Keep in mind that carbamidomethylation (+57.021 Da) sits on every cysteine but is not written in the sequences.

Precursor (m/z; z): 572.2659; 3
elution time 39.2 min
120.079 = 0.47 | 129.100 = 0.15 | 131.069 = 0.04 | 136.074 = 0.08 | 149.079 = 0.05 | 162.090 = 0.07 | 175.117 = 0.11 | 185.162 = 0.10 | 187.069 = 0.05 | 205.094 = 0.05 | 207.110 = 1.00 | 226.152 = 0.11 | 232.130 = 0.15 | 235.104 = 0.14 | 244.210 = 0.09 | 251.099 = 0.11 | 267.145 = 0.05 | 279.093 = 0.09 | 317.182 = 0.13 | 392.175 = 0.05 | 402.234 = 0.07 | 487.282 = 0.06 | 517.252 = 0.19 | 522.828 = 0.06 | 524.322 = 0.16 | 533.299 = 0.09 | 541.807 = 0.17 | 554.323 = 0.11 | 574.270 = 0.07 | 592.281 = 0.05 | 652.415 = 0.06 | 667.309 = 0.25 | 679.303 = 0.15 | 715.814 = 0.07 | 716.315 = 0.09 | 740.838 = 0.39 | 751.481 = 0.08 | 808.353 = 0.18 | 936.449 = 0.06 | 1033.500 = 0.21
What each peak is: 175.117 is y1, 592.281 is y5, 808.353 is y7, 936.449 is y8, 1033.500 is y9, 517.252 is y9^2+, 574.270 is y10^2+, 667.309 is y12^2+, 740.838 is y13^2+, 235.104 is b2, 207.110 is a2, 187.069 is GE internal, 205.094 is FG internal, 226.152 is PK internal, 120.079 is imm. F
Proposed peptide: SFFGENPKESGCLSR (prob. 0.99)
PTMs: only the fixed ones; Mass error: -1.3 ppm; Explained intensity: 59%; Bonds covered: 8 of 14; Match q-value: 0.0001; Measured neutral mass: 1713.776 Da; Residues the ladder does not order: S1-F2, G4-E5, E9-S10, G11-S14

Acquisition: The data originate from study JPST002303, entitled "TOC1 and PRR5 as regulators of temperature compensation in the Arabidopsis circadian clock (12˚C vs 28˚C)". The sample material stems from Arabidopsis thaliana. Cleaved with trypsin. Fragmentation was carried out by HCD, with Orbitrap Exploris 480 as the instrument.